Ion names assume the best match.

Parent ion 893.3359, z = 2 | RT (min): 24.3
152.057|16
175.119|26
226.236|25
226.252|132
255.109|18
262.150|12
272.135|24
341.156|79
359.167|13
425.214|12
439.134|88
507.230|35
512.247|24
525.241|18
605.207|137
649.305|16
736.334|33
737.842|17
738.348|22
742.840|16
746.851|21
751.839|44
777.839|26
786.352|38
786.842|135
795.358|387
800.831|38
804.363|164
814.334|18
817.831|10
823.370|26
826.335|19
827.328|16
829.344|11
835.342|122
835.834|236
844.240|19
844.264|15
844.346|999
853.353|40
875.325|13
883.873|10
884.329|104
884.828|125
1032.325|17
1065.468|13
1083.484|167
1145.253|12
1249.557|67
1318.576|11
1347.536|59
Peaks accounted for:
175.119 → y1
255.109 → b2-NH3
262.150 → y2
272.135 → b2
341.156 → b3-H3PO4
425.214 → y3
439.134 → b3
512.247 → y4
605.207 → b5-H3PO4
649.305 → y5
736.334 → y6
823.370 → y7
844.346 → precursor-H3PO4^2+
884.329 → precursor-H2O^2+
884.828 → precursor-NH3^2+
1032.325 → b8-H2O
1065.468 → y9-H2O
1083.484 → y9
1249.557 → y11-H3PO4
1347.536 → y11
Candidate: DRS[Phospho]PS[Phospho]PYSSHSYSR (high)
Modifications: phosphorylation on S3 and phosphorylation on S5 | Elemental formula: C68H102N22O31P2 | Calculated mass: 1784.6557 Da | Mass error: +0.9 ppm | Neutral mass: 1784.657 Da

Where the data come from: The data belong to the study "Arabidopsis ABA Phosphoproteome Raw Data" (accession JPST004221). Sample: Arabidopsis thaliana. Phosphopeptides enriched by HAMMOC (hydroxy acid-modified metal oxide chromatography); label-free quantification by data-dependent acquisition on a Q Exactive. Recorded for this sample: strain: Col-0; genotype: wild type; material: root; treatment: abscisic acid (ABA); dose: 50 µM; time: 0 min; extract: phosphopeptide enrichment (HAMMOC). The enzyme used for digestion was trypsin. The peptide ions were fragmented by HCD; the mass spectrometer was Q Exactive.